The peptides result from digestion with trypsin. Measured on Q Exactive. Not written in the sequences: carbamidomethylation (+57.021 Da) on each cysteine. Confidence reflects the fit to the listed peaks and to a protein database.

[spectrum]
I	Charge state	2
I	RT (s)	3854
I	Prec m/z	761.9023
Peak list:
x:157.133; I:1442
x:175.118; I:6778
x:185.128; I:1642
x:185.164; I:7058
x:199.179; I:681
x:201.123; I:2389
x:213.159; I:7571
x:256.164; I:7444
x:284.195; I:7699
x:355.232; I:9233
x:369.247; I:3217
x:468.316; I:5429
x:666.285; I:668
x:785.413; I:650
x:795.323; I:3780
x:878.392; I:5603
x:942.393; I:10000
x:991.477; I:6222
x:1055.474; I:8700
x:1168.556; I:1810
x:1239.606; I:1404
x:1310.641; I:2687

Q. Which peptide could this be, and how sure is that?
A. ILGAILFEQTM[Oxidation]DR - 0.99

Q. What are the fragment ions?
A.
175.118  y1
666.285  y5
795.323  y6
942.393  y7
1055.474  y8
1168.556  y9
1239.606  y10
284.195  b3
355.232  b4
468.316  b5
878.392  y7-CH4SO
991.477  y8-CH4SO
199.179  a2
157.133  int. AI-CO
185.128  int. AI

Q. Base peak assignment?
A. The identity of the m/z 942.393 peak is y7: the last 7 residues (FEQTMDR), charge 1+.

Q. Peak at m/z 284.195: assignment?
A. m/z 284.195, ion b3, the first 3 residues (ILG), charge 1+.

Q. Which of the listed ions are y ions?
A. y1, y5, y6, y7, y8, y9 and y10.